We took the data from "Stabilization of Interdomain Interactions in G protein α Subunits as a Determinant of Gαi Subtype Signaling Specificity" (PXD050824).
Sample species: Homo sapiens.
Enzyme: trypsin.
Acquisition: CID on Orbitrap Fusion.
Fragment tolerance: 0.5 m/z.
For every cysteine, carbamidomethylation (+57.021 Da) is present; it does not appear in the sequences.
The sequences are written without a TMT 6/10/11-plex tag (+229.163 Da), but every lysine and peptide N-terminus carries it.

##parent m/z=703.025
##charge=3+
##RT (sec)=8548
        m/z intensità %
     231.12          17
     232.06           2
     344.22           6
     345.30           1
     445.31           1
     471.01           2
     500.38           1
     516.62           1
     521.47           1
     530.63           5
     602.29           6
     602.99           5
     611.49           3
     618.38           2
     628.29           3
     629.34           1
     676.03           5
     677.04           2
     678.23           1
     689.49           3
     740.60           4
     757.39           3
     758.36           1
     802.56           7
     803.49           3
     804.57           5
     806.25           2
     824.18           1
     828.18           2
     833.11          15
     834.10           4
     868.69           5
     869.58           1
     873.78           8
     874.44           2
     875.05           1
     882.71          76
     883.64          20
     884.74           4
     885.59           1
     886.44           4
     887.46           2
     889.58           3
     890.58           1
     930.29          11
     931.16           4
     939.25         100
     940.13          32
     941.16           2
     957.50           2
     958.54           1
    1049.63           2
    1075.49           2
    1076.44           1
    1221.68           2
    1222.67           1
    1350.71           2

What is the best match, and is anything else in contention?
QLFALSCTAEEQGVLPD
Estimated probability: 0.99
Next best: none

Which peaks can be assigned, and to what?
y2 = 231.12, y3 = 344.22, y6 = 628.29, y7 = 757.39, y8 = 886.44, y9 = 957.50, b3 = 618.38, b4 = 689.49, b5 = 802.56, b6 = 889.58, b7 = 1049.63, b9 = 1221.68, b9++ = 611.49, b10 = 1350.71, b10++ = 676.03, b11++ = 740.60, b12++ = 804.57, b13++ = 833.11, b14++ = 882.71, b15++ = 939.25, b9-H2O++ = 602.29, b15-H2O++ = 930.29, y6 M+1 = 629.34, y7 M+1 = 758.36, b5 M+1 = 803.49, y8 M+1 = 887.46, b6 M+1 = 890.58, y9 M+1 = 958.54, b9 M+1 = 1222.67

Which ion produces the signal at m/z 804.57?
The annotation at m/z 804.57 is b12++, which stands for the first 12 residues (QLFALSCTAEEQ), charge 2+.